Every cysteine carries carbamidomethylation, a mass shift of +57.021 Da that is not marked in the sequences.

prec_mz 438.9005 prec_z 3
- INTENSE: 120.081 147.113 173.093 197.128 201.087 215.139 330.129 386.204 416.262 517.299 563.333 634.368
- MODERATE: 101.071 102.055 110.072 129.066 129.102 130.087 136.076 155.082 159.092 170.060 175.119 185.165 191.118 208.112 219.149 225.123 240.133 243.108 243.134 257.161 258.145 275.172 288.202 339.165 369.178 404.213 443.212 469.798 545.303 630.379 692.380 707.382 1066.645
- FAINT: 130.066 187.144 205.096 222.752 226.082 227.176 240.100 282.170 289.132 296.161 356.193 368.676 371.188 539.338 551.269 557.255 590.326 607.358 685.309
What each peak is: y1+ = 147.113, y2+ = 275.172, y3+ = 404.213, y4+ = 517.299, y5+ = 630.379, b2+ = 201.087, b3+ = 330.129, b4+ = 443.212, b5+ = 557.255, b6+ = 685.309, y1-H2O+ = 129.102, y1-NH3+ = 130.087, y2-H2O+ = 257.161, y2-NH3+ = 258.145, y3-H2O+ = 386.204, a2+ = 173.093, internal INQ = 356.193, immonium Q = 101.071, immonium E = 102.055
Possible sequences:
- AEEINQLLEQK (prob. 0.99)
Modified residues: none | Chemical formula: C56H95N15O21 | Calculated mass: 1313.6827 Da | Precursor mass error: -2.3 ppm | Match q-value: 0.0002

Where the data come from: Organism: Sordaria macrospora. The study asks which proteins interact with the putative nucleoporin POM33 in Sordaria macrospora, and whether it anchors the STRIPAK complex. TagRFP-T pulldowns from a POM33-TagRFP-T complemented deletion strain were compared with a free TagRFP-T control strain, with three biological replicates in two independent experiments, followed by label-free quantification. Experimental condition: material: mycelium; medium: biomalt maize medium (BMM), liquid; time: 3 days growth; extract: anti-TagRFP-T pulldown, in-gel tryptic digest. Digestion of the proteins employed trypsin. Acquired on Q Exactive HF. Charge deconvolution was applied to those fragments whose charge was readable.